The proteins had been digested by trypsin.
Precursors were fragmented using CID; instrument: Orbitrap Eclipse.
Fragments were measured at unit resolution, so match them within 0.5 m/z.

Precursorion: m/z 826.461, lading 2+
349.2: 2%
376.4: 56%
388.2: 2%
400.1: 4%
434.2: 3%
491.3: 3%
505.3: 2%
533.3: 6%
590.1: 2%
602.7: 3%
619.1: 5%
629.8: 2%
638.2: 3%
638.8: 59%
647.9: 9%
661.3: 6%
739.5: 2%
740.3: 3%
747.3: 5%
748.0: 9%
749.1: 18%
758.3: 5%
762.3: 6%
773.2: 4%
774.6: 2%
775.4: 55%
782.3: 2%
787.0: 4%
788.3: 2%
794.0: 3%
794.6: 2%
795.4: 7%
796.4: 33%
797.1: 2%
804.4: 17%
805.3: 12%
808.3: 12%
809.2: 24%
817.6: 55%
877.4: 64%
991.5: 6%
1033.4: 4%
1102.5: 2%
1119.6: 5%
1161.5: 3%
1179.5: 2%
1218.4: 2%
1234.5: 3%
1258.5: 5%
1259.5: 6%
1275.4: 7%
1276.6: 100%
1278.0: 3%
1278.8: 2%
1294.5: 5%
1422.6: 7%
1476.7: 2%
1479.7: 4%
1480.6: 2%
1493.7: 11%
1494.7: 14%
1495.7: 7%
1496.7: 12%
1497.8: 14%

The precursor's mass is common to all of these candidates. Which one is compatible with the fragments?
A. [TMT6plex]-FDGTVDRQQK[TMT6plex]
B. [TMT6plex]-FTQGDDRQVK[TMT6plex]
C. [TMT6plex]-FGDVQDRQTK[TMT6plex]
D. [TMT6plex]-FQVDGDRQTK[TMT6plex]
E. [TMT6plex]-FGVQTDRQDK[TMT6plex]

Result: E, [TMT6plex]-FGVQTDRQDK[TMT6plex]. b and y ions matched: 7 for A, 5 for B, 8 for C, 6 for D and 18 for E.

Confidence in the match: high
Labelled peaks: y1+ (376.4); y2+ (491.3); y3+ (619.1); y4+ (775.4); y6+ (991.5); y7+ (1119.6); b2+ (434.2); b3+ (533.3); b4+ (661.3); b5+ (762.3); b6+ (877.4); b7+ (1033.4); b8+ (1161.5); b9+ (1276.6); y7-NH3+ (1102.5); b9-NH3+ (1259.5); a1+ (349.2); a3+ (505.3); p-H2O++ (817.6)